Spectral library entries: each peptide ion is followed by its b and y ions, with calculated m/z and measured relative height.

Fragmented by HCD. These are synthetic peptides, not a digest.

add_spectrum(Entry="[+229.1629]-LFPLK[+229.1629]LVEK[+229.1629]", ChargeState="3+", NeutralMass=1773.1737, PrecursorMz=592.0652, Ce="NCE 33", ions=[(343.254, 50, "b1"), (376.276, 53, "y1"), (490.323, 50, "b2"), (505.318, 25, "y2"), (529.362, 31, "b5^2"), (537.868, 9, "y5^2"), (585.904, 23, "b6^2"), (604.387, 13, "y3"), (635.439, 31, "b7^2"), (642.936, 100, "y7^2"), (699.960, 21, "b8^2"), (700.460, 11, "b4"), (716.471, 69, "y8^2"), (717.471, 29, "y4")])

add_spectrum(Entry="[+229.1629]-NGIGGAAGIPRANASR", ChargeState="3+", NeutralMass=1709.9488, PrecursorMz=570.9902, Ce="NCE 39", ions=[(175.119, 96, "y1"), (262.151, 5, "y2"), (333.188, 4, "y3"), (344.213, 29, "b1"), (386.215, 33, "y7^2"), (401.235, 28, "b2"), (442.757, 3, "y8^2"), (447.231, 7, "y4"), (471.267, 11, "y9^2"), (506.786, 7, "y10^2"), (514.319, 23, "b3"), (518.268, 29, "y5"), (597.351, 15, "b11^2"), (599.326, 41, "y13^2"), (628.362, 47, "b5"), (655.868, 13, "y14^2"), (684.379, 43, "y15^2"), (689.891, 12, "b13^2"), (699.399, 57, "b6"), (725.410, 13, "b14^2"), (768.926, 48, "b15^2"), (770.436, 29, "b7"), (771.422, 13, "y7"), (827.457, 100, "b8"), (940.541, 15, "b9"), (941.528, 8, "y9"), (1197.645, 4, "y13")])

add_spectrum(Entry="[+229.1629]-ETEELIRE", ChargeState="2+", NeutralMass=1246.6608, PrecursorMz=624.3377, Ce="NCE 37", ions=[(148.060, 3, "y1"), (304.162, 8, "y2"), (359.213, 19, "b1"), (417.246, 3, "y3"), (460.260, 9, "b2"), (530.330, 20, "y4"), (550.811, 17, "b7^2"), (589.303, 29, "b3"), (659.372, 16, "y5"), (718.346, 100, "b4"), (788.415, 8, "y6"), (831.430, 75, "b5"), (889.463, 32, "y7"), (944.514, 19, "b6")])

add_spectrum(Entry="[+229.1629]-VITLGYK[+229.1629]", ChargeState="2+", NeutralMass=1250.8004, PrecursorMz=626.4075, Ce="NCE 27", ions=[(329.239, 100, "b1"), (376.276, 24, "y1"), (442.323, 62, "b2"), (539.339, 12, "y2"), (543.370, 37, "b3"), (596.361, 71, "y3"), (656.454, 43, "b4"), (709.445, 29, "y4"), (713.476, 13, "b5"), (810.492, 57, "y5"), (876.539, 11, "b6"), (923.576, 64, "y6")])

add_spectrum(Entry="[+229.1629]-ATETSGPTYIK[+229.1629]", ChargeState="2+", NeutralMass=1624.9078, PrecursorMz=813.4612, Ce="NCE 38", ions=[(301.207, 53, "b1"), (376.276, 100, "y1"), (402.255, 29, "b2"), (489.360, 37, "y2"), (531.298, 50, "b3"), (632.345, 30, "b4"), (652.423, 22, "y3"), (719.377, 25, "b5"), (753.471, 4, "y4"), (776.399, 29, "b6"), (850.524, 21, "y5"), (873.452, 2, "b7"), (907.545, 22, "y6"), (974.499, 15, "b8"), (994.577, 15, "y7"), (1095.625, 12, "y8"), (1137.562, 13, "b9"), (1224.667, 5, "y9"), (1250.647, 10, "b10"), (1325.715, 8, "y10")])

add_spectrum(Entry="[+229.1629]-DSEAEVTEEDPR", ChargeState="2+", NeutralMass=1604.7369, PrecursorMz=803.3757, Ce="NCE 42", ions=[(175.119, 26, "y1"), (272.172, 100, "y2"), (345.197, 7, "b1"), (432.229, 3, "b2"), (561.272, 9, "b3"), (632.309, 7, "b4"), (761.352, 13, "b5"), (860.420, 3, "b6"), (961.468, 1, "b7"), (1334.580, 1, "b10")])

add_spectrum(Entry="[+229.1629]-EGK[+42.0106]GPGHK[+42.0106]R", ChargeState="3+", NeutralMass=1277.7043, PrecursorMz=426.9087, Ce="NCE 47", ions=[(175.119, 100, "y1"), (241.645, 34, "y3^2"), (270.156, 9, "y4^2"), (318.682, 12, "y5^2"), (345.224, 52, "y2"), (359.213, 68, "b1"), (416.234, 40, "b2"), (482.283, 41, "y3"), (539.305, 95, "y4"), (586.340, 52, "b3"), (636.358, 37, "y5"), (643.361, 39, "b4"), (693.379, 20, "y6")])

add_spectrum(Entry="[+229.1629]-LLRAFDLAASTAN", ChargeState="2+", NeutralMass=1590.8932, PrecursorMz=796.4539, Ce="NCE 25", ions=[(133.061, 11, "y1"), (204.098, 17, "y2"), (305.146, 10, "y3"), (343.254, 5, "b1"), (392.178, 11, "y4"), (456.338, 2, "b2"), (463.215, 7, "y5"), (473.290, 35, "b6^2"), (529.832, 6, "b7^2"), (534.252, 3, "y6"), (565.350, 9, "b8^2"), (600.869, 23, "b9^2"), (612.439, 3, "b3"), (644.385, 31, "b10^2"), (647.336, 10, "y7"), (694.909, 60, "b11^2"), (730.427, 100, "b12^2"), (830.545, 2, "b5"), (945.572, 9, "b6"), (1058.656, 2, "b7"), (1129.693, 4, "b8"), (1200.730, 4, "b9"), (1287.762, 2, "b10")])

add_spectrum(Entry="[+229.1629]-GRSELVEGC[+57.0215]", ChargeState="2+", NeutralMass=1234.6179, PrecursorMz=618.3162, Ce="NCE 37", ions=[(179.048, 78, "y1"), (236.070, 72, "y2"), (330.187, 68, "b4^2"), (365.113, 6, "y3"), (386.729, 36, "b5^2"), (436.264, 48, "b6^2"), (500.785, 100, "b7^2"), (529.296, 41, "b8^2"), (659.367, 21, "b4"), (772.451, 31, "b5"), (871.520, 31, "b6"), (1000.562, 27, "b7"), (1057.584, 23, "b8")])

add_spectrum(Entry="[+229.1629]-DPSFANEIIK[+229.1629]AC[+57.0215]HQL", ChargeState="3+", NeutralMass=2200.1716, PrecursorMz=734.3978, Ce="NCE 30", ions=[(132.102, 14, "y1"), (260.160, 36, "y2"), (345.197, 93, "b1"), (397.219, 43, "y3"), (557.250, 29, "y4"), (628.287, 36, "y5"), (676.350, 36, "b4"), (747.387, 36, "b5"), (787.453, 100, "b10^2"), (822.972, 50, "b11^2"), (861.430, 14, "b6"), (902.987, 100, "b12^2"), (928.998, 21, "y14^2"), (971.516, 86, "b13^2"), (985.545, 36, "y6"), (990.473, 50, "b7"), (1098.629, 36, "y7"), (1103.557, 14, "b8")])

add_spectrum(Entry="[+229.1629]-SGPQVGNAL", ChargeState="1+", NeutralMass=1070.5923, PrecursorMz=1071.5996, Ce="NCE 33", ions=[(317.202, 24, "b1"), (374.224, 31, "b2"), (471.276, 7, "b3"), (473.272, 4, "y5"), (599.335, 100, "b4"), (698.403, 97, "b5"), (755.425, 36, "b6"), (869.468, 58, "b7"), (940.505, 41, "b8")])